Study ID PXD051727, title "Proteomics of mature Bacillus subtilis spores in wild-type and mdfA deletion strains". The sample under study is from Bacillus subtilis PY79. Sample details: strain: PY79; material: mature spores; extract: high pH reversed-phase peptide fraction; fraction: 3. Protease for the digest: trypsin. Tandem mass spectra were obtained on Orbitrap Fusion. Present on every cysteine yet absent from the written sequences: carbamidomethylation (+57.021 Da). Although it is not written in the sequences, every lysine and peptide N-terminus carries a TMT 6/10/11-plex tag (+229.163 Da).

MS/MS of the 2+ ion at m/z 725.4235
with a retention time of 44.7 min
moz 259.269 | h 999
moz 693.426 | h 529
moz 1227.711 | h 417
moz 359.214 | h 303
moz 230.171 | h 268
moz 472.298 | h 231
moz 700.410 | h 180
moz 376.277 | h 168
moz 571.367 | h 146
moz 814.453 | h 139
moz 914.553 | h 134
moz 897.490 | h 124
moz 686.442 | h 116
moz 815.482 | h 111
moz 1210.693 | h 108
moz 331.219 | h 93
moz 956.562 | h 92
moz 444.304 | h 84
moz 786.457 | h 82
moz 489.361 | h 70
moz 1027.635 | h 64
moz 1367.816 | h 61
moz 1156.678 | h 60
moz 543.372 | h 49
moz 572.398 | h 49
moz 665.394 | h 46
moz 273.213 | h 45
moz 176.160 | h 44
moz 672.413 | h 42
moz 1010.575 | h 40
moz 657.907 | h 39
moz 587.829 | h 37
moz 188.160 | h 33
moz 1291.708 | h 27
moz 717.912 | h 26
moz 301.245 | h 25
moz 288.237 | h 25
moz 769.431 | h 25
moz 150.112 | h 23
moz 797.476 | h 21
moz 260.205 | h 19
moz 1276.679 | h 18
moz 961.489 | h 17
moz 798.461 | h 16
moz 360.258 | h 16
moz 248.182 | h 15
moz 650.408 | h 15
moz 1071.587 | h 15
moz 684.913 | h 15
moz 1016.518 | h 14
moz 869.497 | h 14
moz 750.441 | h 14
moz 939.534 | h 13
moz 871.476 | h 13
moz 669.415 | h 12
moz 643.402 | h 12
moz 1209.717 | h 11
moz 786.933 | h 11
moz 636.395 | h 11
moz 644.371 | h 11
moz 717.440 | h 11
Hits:
* EIVENM(ox)IK	very strong, 99%
PTMs: oxidation on M6 | Molecular formula: C58[13C]8H114N12[15N]2O19S | Monoisotopic mass: 1448.8314 Da | Error: +0.7 ppm | Bonds covered: 7 of 7 | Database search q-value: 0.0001 | Organism: Bacillus subtilis | Precursor neutral mass: 1448.832 Da | Stretches of unproven order: none
What each peak is:
376.277	y1 +K
489.361	y2 +I
636.395	y3 +M(ox)
750.441	y4 +N
359.214	b1 +E
472.298	b2 +I
571.367	b3 +V
700.410	b4 +E
814.453	b5 +N
961.489	b6 +M(ox)
572.398	y3-CH4SO
686.442	y4-CH4SO
815.482	y5-CH4SO
914.553	y6-CH4SO
1027.635	y7-CH4SO
897.490	b6-CH4SO
1010.575	b7-CH4SO
331.219	a1
444.304	a2
543.372	a3
672.413	a4
786.457	a5
693.426	prec-CH4SO++
230.171	cleaved tag